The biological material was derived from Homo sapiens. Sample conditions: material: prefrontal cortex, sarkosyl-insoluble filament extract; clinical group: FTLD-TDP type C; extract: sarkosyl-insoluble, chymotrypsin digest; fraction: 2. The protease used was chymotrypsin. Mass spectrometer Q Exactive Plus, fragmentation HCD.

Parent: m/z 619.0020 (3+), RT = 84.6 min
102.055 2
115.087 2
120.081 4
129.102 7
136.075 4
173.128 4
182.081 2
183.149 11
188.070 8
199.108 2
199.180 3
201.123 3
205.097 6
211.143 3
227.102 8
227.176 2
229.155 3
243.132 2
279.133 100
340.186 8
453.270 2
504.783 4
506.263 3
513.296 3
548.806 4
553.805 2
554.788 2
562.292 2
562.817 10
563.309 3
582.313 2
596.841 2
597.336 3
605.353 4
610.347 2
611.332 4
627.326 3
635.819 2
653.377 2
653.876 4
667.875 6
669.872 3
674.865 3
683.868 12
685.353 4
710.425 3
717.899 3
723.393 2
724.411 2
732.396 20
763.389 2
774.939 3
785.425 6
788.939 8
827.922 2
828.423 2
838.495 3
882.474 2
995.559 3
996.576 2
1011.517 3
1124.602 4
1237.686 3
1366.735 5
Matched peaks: immonium E 102.06, b_2-NH3^2+ 120.08, immonium Y 136.08, y_1 182.08, PI-CO internal 183.15, EP-CO internal 199.11, LL-CO internal 199.18, PI internal 211.14, EP internal 227.10, LL internal 227.18, EL internal 243.13, y_2 279.13, PEL internal 340.19, PELL internal 453.27, b_9^2+ 506.26, b_10-H2O^2+ 553.81, PELLE internal 582.31, b_11-H2O^2+ 610.35, b_12-H2O^2+ 674.87, b_12^2+ 683.87, b_13-H2O^2+ 723.39, b_13^2+ 732.40, b_7 785.43, b_14^2+ 788.94, b_8 882.47, b_9 1011.52, b_10 1124.60, b_11 1237.69, b_12 1366.74
Proposed peptides: {"VRTNGKEPELLEPIPY": "99%"}
Molecular formula: C84H135N21O26; Calculated monoisotopic mass: 1853.9887 Da; Bonds covered: 9 of 15; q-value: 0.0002; Protein match: Large ribosomal subunit protein eL21 (RPL21, P46778); Protein positions: 141-156; Species: Homo sapiens; Observed mass: 1853.984 Da; Order not shown by the fragments: V1-E7